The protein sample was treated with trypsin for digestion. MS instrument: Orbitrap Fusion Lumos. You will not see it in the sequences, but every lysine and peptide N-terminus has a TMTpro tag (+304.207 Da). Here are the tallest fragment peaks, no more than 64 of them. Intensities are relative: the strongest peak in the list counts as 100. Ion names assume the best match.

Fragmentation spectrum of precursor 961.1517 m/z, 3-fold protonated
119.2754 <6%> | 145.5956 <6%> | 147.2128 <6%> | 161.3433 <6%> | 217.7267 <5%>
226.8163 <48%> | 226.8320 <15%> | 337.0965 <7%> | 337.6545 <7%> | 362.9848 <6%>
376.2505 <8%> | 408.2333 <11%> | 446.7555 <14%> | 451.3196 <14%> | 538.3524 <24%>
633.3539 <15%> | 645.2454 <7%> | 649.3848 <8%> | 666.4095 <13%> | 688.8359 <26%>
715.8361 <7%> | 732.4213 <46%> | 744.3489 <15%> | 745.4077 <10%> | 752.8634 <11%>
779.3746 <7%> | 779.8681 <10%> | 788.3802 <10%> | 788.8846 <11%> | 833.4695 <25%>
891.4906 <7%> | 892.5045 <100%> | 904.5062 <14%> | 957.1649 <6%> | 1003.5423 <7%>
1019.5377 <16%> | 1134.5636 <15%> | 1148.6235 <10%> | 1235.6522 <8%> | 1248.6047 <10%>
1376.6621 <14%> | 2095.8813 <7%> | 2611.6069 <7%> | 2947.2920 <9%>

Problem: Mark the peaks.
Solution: y1 +K (451.3196), y2 +S (538.3524), y3 +Q (666.4095), y5 +PE (892.5045), y5++ (446.7555), y8 +GAQ (1148.6235), y9 +S (1235.6522), b1 +A (376.2505), b3 +QE (633.3539), b4 +V (732.4213), b5 +T (833.4695), b6 +A (904.5062), b7 +D (1019.5377), b8 +N[Deamidated] (1134.5636), b9 +N (1248.6047), b10 +Q (1376.6621), y3-NH3 (649.3848), y6-NH3 (1003.5423)

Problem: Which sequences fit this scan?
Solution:
1. AQEVTADN[Deamidated]NQQAASGAQPEQSK [98%]

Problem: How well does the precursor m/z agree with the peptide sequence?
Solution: m/z (calc) = 961.1522; error = -0.5 ppm.

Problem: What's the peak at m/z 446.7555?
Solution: m/z 446.7555: y5++, the last 5 residues (PEQSK), charge 2+.

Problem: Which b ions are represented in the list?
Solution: b1, b3, b4, b5, b6, b7, b8, b9 and b10.